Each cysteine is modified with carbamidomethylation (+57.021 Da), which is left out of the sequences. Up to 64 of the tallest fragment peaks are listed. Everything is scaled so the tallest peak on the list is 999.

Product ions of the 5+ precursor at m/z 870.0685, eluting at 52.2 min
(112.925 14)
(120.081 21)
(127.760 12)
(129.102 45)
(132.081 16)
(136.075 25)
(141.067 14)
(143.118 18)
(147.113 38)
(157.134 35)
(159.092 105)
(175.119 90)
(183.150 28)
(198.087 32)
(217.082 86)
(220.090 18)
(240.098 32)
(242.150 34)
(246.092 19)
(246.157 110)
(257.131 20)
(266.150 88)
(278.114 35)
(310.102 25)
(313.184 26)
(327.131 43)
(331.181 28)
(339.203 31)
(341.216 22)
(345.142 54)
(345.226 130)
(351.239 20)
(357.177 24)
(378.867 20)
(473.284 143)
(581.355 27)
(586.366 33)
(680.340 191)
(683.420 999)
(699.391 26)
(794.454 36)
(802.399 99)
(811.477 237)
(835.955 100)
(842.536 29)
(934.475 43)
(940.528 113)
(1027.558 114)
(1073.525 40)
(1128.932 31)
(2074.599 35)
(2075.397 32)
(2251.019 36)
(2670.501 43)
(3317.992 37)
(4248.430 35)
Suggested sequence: KINELTGIKESDTGLAPPALWDLAADKQTLQSEQPLQVAR with an M+1 precursor, 90%
Formula: C191H314N52O63; Calculated mass: 4344.2965 Da; Matched intensity: 73%; Backbone bonds with an ion: 11 of 39; From protein: 26S proteasome regulatory subunit 7 (PSMC2, P35998); Residues: 58-97; Organism: Homo sapiens; Observed mass: 4345.306 Da (M+1 peak)
What each peak is:
(112.925 14) "?"
(120.081 21) "?"
(127.760 12) "?"
(129.102 45) "?"
(132.081 16) "?"
(136.075 25) "?"
(141.067 14) "?"
(143.118 18) "?"
(147.113 38) "?"
(157.134 35) "?"
(159.092 105) "immonium W"
(175.119 90) "y1"
(183.150 28) "?"
(198.087 32) "?"
(217.082 86) "internal ES"
(220.090 18) "?"
(240.098 32) "?"
(242.150 34) "internal LQ"
(246.092 19) "?"
(246.157 110) "y2"
(257.131 20) "?"
(266.150 88) "internal APP"
(278.114 35) "?"
(310.102 25) "?"
(313.184 26) "?"
(327.131 43) "internal QSE-H2O"
(331.181 28) "?"
(339.203 31) "b3-NH3"
(341.216 22) "?"
(345.142 54) "internal QSE"
(345.226 130) "y3"
(351.239 20) "?"
(357.177 24) "internal INE"
(378.867 20) "?"
(473.284 143) "y4"
(581.355 27) "?"
(586.366 33) "y5"
(680.340 191) "internal PPALWD"
(683.420 999) "y6"
(699.391 26) "b6"
(794.454 36) "y7-NH3"
(802.399 99) "?"
(811.477 237) "y7"
(835.955 100) "b16(2+)"
(842.536 29) "?"
(934.475 43) "?"
(940.528 113) "y8"
(1027.558 114) "y9"
(1073.525 40) "?"
(1128.932 31) "?"
(2074.599 35) "?"
(2075.397 32) "?"
(2251.019 36) "?"
(2670.501 43) "?"
(3317.992 37) "?"
(4248.430 35) "?"

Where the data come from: The specimen is from Homo sapiens. The protease here was trypsin. Fragmentation technique: HCD.